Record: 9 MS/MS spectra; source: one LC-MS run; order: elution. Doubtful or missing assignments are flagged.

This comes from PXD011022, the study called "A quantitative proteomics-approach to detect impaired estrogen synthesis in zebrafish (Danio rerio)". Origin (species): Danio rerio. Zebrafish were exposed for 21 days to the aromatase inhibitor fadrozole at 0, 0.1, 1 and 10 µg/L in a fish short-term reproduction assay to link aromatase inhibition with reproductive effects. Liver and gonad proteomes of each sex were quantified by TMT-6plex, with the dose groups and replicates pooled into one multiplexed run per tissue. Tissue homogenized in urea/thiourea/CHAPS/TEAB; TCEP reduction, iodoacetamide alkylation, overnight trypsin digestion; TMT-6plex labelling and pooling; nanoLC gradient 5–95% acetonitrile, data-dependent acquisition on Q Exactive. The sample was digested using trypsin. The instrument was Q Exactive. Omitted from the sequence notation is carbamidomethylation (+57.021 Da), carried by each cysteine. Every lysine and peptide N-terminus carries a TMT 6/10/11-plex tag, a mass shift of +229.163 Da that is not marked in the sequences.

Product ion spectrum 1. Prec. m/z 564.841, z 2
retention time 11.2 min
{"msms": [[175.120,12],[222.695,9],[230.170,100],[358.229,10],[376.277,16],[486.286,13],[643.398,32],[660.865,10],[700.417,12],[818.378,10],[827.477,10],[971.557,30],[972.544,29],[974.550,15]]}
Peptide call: unknown

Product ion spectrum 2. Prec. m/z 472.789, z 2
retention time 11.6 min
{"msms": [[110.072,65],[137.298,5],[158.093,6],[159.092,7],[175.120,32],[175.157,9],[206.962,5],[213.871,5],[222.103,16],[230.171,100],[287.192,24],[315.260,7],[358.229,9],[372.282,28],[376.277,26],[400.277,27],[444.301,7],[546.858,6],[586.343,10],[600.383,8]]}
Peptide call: no reliable match

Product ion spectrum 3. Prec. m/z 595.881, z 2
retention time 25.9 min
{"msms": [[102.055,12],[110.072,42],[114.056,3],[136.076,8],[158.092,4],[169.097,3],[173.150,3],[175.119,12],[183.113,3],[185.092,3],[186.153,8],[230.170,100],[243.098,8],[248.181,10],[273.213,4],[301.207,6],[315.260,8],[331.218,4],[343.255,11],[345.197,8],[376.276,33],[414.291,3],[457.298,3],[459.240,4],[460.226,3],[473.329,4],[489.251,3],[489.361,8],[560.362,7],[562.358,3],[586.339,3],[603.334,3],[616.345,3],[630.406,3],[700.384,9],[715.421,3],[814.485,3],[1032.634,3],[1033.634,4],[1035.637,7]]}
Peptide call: no confident match

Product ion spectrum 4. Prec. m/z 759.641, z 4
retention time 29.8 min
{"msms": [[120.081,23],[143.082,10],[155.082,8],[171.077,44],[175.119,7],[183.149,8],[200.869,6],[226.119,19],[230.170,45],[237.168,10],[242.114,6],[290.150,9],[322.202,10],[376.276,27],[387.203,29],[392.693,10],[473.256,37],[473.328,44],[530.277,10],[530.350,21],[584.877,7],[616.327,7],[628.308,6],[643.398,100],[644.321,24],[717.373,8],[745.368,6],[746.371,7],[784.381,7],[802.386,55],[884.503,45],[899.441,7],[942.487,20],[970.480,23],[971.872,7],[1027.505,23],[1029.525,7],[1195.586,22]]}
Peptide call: unidentified

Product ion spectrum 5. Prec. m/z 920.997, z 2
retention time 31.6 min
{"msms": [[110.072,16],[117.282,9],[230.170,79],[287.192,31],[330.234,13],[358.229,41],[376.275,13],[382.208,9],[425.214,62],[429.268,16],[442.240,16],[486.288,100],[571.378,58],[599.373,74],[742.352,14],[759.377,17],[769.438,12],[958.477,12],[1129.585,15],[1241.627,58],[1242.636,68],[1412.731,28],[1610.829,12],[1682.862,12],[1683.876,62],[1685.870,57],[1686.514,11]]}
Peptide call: AQGIFLVYDITSER 40% / anything else 60%
Peak assignments: {"b3": 486.288, "intact tag": 230.170, "b4": 599.373, "y10": 1242.636, "a4": 571.378, "y12": 1412.731, "b2": 429.268}

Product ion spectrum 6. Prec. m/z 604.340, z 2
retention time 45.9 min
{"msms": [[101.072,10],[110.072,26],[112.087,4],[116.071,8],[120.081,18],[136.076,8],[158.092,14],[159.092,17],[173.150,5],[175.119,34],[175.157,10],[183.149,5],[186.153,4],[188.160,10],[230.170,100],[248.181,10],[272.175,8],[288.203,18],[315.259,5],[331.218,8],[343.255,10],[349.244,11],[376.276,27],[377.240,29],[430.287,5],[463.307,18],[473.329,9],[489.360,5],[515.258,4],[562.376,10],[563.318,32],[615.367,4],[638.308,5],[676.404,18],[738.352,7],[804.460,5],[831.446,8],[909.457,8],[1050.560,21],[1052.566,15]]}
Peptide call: FWIQTQR 65% / anything else 35%
Peak assignments: {"intact tag": 230.170, "y1": 175.119, "b2": 563.318, "b1": 377.240, "b3": 676.404, "immonium F": 120.081, "immonium W": 159.092, "y1-NH3": 158.092, "a1": 349.244, "immonium Q": 101.072, "y6": 831.446, "b4": 804.460, "y4-NH3": 515.258, "immonium R-NH3": 112.087}

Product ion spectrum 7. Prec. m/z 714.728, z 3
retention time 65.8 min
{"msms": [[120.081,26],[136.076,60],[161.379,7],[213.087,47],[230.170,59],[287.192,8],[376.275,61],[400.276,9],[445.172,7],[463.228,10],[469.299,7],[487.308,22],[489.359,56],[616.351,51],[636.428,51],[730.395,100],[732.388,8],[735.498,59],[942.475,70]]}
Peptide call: GISEALLTSDNHEGLK 90%
Peak assignments: {"y1": 376.275, "intact tag": 230.170, "y2": 489.359, "b4": 616.351, "b3": 487.308, "b2": 400.276, "b1": 287.192, "b3-H2O": 469.299}

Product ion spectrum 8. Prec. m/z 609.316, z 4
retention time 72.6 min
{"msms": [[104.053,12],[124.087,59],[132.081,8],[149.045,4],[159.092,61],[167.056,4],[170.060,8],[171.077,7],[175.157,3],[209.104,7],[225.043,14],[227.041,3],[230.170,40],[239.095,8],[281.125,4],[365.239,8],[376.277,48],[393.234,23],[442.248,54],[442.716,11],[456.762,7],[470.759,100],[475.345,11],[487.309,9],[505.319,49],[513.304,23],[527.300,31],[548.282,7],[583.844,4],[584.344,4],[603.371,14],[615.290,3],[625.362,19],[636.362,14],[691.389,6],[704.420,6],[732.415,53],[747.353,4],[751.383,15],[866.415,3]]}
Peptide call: unidentified

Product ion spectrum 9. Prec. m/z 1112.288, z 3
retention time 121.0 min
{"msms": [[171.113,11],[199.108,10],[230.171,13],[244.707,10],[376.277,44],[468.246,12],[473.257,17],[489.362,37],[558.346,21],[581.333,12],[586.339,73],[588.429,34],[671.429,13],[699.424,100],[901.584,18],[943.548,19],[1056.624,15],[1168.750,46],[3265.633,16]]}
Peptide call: unknown